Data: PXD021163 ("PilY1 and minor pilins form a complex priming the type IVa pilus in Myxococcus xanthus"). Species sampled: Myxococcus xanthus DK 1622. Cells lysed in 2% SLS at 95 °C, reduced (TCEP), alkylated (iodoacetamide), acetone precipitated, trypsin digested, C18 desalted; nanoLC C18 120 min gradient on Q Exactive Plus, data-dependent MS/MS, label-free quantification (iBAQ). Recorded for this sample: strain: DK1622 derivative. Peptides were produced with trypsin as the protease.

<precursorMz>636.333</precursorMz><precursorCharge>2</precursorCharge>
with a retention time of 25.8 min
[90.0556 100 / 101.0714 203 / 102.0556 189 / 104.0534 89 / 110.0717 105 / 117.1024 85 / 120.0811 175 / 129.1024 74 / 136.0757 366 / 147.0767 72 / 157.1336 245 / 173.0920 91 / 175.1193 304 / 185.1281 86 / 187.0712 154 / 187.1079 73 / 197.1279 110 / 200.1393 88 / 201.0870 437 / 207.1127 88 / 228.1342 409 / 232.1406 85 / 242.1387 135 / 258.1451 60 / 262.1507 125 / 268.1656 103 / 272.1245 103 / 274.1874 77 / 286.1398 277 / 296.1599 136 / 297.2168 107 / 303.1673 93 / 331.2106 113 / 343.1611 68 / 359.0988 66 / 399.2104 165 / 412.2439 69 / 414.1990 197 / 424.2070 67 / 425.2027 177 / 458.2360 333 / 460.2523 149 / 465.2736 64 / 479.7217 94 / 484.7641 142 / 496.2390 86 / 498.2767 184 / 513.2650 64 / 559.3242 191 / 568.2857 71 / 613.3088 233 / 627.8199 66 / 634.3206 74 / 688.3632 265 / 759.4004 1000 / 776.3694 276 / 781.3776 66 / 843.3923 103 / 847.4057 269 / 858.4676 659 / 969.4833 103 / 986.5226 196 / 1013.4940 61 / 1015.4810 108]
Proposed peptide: ADVQVAEVEVGR (prob. 99%)
Molecular formula: C53H90N16O20; Matched intensity: 42%; Bond coverage: 10 of 11; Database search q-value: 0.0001; Protein match: Efflux transporter, RND family, MFP subunit (MXAN_4175, Q1D4S3); Protein positions: 111-122; Protein's organism: Myxococcus xanthus; Neutral mass: 1270.651 Da; Order taken from the database: A1-D2
Fragment assignments: 101.07 (Imm-Q) | 102.06 (Imm-E) | 175.12 (y1) | 187.07 (b2) | 232.14 (y2) | 258.15 (a3) | 286.14 (b3) | 331.21 (y3) | 343.16 (int(DVQ)) | 414.20 (b4) | 460.25 (y4) | 484.76 (y9-H2O++) | 496.24 (b5-NH3) | 513.27 (b5) | 559.32 (y5) | 627.82 (precursor-NH3++) | 688.36 (y6) | 759.40 (y7) | 858.47 (y8) | 986.52 (y9)